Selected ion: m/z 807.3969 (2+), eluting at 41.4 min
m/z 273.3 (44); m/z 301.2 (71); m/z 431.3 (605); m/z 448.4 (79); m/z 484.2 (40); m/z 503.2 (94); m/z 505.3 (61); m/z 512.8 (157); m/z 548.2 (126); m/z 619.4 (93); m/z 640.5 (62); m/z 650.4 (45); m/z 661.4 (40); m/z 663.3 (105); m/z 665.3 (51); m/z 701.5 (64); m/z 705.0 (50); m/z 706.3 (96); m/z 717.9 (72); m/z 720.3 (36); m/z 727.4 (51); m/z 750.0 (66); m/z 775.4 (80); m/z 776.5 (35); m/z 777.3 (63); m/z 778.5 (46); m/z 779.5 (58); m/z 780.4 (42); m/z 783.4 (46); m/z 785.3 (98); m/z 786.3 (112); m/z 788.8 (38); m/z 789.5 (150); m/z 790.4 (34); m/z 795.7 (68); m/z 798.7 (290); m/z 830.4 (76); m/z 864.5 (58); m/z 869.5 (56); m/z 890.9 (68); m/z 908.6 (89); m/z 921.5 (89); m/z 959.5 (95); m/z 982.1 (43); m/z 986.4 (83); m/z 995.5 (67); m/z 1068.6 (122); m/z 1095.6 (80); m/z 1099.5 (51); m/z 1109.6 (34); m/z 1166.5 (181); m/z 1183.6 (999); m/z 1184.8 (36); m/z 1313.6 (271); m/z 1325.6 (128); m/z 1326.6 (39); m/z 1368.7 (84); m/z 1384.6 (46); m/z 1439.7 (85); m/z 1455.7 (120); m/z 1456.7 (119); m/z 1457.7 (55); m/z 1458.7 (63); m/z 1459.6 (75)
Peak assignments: y4 at 431.3, y9 at 908.6, y10 at 995.5, y11 at 1109.6, y12 at 1166.5, y13 at 1313.6, b1 at 301.2, b2 at 448.4, b3 at 505.3, b4 at 619.4, b5 at 706.3, b7 at 864.5, b8 at 921.5, b9 at 1068.6, b10 at 1183.6, b12 at 1368.7, b13 at 1439.7, b6-H2O at 789.5, a1 at 273.3, a6 at 779.5, parent-H2O²⁺ at 798.7, b10 13C at 1184.8
Possible identities:
- (+229.16)-AFGNSTGGFDGQAR 99%
Explained intensity: 56% | Cleavages seen: 11 of 13 | Protein: RNA-binding protein 14 (RBM14, Q96PK6) | Protein's organism: Homo sapiens | Observed mass: 1612.779 Da | Specificity: one end was not made by the enzyme | Residues the ladder does not order: T6-G7, G11-Q12

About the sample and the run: The sample comes from Homo sapiens. Sample conditions: run type: fraction series; strain: Jurkat; material: cells; health: T-cell acute lymphoblastic leukemia cell line; time: 4 hours; tmt channels: vehicle (DMSO) x3, ALV1 1 µM, ALV2 1 µM; fraction: 10. Proteins were cut into peptides with trypsin. Recorded with CID fragmentation (instrument: Orbitrap Fusion Lumos). MS2 resolution: low (0.5 m/z tolerance).